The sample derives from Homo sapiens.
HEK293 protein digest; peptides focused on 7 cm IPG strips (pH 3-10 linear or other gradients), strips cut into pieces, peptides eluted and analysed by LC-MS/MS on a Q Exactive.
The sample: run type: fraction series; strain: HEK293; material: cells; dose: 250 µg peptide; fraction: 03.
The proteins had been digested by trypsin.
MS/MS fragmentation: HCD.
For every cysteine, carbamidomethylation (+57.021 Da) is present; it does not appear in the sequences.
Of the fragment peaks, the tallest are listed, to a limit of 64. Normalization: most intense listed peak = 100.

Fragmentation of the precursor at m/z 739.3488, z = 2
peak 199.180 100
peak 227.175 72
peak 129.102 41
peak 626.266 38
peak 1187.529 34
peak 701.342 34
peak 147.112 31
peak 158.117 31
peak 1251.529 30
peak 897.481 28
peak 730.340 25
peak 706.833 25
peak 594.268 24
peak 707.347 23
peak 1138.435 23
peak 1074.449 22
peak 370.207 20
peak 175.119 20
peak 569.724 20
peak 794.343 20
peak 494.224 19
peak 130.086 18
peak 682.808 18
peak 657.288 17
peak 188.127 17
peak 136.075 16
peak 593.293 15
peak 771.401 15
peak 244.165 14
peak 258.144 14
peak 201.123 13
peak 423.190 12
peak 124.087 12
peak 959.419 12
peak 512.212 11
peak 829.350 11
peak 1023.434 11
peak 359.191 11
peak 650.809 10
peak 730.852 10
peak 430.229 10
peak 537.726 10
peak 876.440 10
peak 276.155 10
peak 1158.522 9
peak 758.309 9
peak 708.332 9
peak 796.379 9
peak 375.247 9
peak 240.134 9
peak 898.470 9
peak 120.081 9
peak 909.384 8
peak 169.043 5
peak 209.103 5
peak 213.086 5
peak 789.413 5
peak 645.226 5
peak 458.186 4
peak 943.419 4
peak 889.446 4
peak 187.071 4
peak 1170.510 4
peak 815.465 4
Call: ILLDNDHYAM(ox)EK (0.99)
PTMs: oxidation on M10
Molecular formula: C64H100N16O22S
Monoisotopic mass: 1476.6919 Da
Identified fragments:
peak 199.180 100 = a2
peak 227.175 72 = b2
peak 129.102 41 = y1-H2O
peak 626.266 38 = y10++
peak 1187.529 34 = y10-CH4SO
peak 701.342 34 = none
peak 147.112 31 = y1
peak 158.117 31 = none
peak 1251.529 30 = y10
peak 897.481 28 = none
peak 730.340 25 = precursor-H2O++
peak 706.833 25 = none
peak 594.268 24 = y10-CH4SO++
peak 707.347 23 = precursor-CH4SO++
peak 1138.435 23 = y9
peak 1074.449 22 = y9-CH4SO
peak 370.207 20 = none
peak 175.119 20 = none
peak 569.724 20 = y9++
peak 794.343 20 = y6
peak 494.224 19 = y4
peak 130.086 18 = y1-NH3
peak 682.808 18 = y11++
peak 657.288 17 = y5
peak 188.127 17 = none
peak 136.075 16 = immonium Y
peak 593.293 15 = y5-CH4SO
peak 771.401 15 = none
peak 244.165 14 = none
peak 258.144 14 = y2-H2O
peak 201.123 13 = none
peak 423.190 12 = y3
peak 124.087 12 = none
peak 959.419 12 = y8-CH4SO
peak 512.212 11 = y8++
peak 829.350 11 = none
peak 1023.434 11 = none
peak 359.191 11 = y3-CH4SO
peak 650.809 10 = y11-CH4SO++
peak 730.852 10 = none
peak 430.229 10 = y4-CH4SO
peak 537.726 10 = y9-CH4SO++
peak 876.440 10 = none
peak 276.155 10 = y2
peak 1158.522 9 = none
peak 758.309 9 = none
peak 708.332 9 = none
peak 796.379 9 = none
peak 375.247 9 = none
peak 240.134 9 = none
peak 898.470 9 = none
peak 120.081 9 = none
peak 909.384 8 = y7
peak 169.043 5 = none
peak 209.103 5 = none
peak 213.086 5 = none
peak 789.413 5 = none
peak 645.226 5 = none
peak 458.186 4 = internal LDND
peak 943.419 4 = none
peak 889.446 4 = none
peak 187.071 4 = none
peak 1170.510 4 = none
peak 815.465 4 = none